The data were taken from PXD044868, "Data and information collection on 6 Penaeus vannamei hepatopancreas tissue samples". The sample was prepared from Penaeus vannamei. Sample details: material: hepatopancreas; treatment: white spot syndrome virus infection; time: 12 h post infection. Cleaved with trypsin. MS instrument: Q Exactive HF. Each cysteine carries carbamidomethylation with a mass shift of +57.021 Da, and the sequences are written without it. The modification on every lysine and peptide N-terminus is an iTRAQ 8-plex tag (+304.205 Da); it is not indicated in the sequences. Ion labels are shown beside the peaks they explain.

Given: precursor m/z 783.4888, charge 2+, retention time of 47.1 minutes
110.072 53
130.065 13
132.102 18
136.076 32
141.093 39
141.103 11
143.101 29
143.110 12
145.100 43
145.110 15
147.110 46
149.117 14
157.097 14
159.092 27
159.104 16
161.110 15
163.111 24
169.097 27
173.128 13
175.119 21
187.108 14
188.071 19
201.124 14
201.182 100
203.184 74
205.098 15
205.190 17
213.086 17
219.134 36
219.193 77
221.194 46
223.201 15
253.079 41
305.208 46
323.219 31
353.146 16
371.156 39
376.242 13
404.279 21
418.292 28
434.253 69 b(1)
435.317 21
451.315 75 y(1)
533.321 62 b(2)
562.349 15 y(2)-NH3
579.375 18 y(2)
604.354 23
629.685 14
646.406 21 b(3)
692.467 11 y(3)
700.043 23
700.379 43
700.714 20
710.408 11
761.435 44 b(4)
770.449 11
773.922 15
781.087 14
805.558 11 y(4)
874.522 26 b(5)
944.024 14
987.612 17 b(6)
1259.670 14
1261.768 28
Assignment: EVIDLLQK
Est. probability: 99%
Mods: only the fixed ones
Chemical formula: C57[13C]14H124N16[15N]2O20
Calculated monoisotopic mass: 1564.9650 Da
Intensity explained: 21%
Bonds covered: 7 of 7
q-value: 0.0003
Protein's organism: Penaeus vannamei
Observed mass: 1564.963 Da
Stretches of unproven order: none